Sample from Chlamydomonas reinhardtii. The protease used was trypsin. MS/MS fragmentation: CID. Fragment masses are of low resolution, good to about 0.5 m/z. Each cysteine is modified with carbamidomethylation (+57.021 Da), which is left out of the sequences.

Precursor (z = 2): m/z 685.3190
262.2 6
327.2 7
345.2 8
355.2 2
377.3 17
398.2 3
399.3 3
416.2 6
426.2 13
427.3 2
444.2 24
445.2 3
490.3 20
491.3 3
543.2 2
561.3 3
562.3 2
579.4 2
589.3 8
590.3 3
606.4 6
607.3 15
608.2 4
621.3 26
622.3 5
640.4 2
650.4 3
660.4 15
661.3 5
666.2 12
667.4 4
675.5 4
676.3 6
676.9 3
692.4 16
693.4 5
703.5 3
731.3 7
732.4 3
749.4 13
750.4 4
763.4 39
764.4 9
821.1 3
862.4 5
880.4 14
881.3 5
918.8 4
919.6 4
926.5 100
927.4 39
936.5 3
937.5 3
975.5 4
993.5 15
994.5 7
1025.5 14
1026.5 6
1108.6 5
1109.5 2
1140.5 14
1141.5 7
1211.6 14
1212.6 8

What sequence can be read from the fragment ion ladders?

The precursor's neutral mass is 1368.623 Da, given m/z 685.3190 and charge 2+.

y-ion series, C-terminus onward, starting at 19.018 (water plus a proton):
y2 262.2: +243.2 = a gap that could be D + K/Q, or E + N, or G + W, or R + S
y3 377.3: +115.1 = D
y4 490.3: +113.0 = L/I
y5 621.3: +131.0 = M
y6 692.4: +71.1 = A
y7 763.4: +71.0 = A
y8 926.5: +163.1 = Y
y9 1025.5: +99.0 = V
y10 1140.5: +115.0 = D
y11 1211.6: +71.1 = A
Delta (MH+ - last y): 158.0 = a gap that could be A + S, or G + T

b fragments, read from the N-terminus, starting with one proton (1.007):
b ion 345.2: +344.2 = residues left unassigned
b ion 444.2: +99.0 = V
b ion 607.3: +163.1 = Y
b ion 749.4: +142.1 = a gap consistent with A + A
b ion 880.4: +131.0 = M
b ion 993.5: +113.1 = L/I
b ion 1108.6: +115.1 = D
Whole peptide (MH+, less water) minus the last b ion: 243.0 = a gap that could be D + K/Q, or E + N, or G + W, or R + S

These singly charged ions give only part of the sequence: <gap 158.0>ADVYAAMLD<gap 243.2>. Each L may be isoleucine.

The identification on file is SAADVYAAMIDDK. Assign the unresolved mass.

The gap of 158.0 is SA, calculated 158.069.
The gap of 243.2 is DK, calculated 243.122.
The peptide's calculated mass is 1368.623 Da.

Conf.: 0.99
Identified fragments:
262.2: y2
327.2: b4-H2O
345.2: b4
377.3: y3
416.2: a5
426.2: b5-H2O
427.3: b5-H2O isotope
444.2: b5
445.2: b5 isotope
490.3: y4
491.3: y4 isotope
579.4: a6
589.3: b6-H2O
590.3: b6-H2O isotope
606.4: y11 2+
607.3: b6
608.2: b6 isotope
621.3: y5
622.3: y5 isotope
650.4: a7
660.4: b7-H2O
661.3: b7-H2O isotope
676.3: prec-H2O 2+
692.4: y6
693.4: y6 isotope
731.3: b8-H2O
732.4: b8-H2O isotope
749.4: b8
750.4: b8 isotope
763.4: y7
764.4: y7 isotope
862.4: b9-H2O
880.4: b9
881.3: b9 isotope
926.5: y8
927.4: y8 isotope
975.5: b10-H2O
993.5: b10
994.5: b10 isotope
1025.5: y9
1026.5: y9 isotope
1108.6: b11
1109.5: b11 isotope
1140.5: y10
1141.5: y10 isotope
1211.6: y11
1212.6: y11 isotope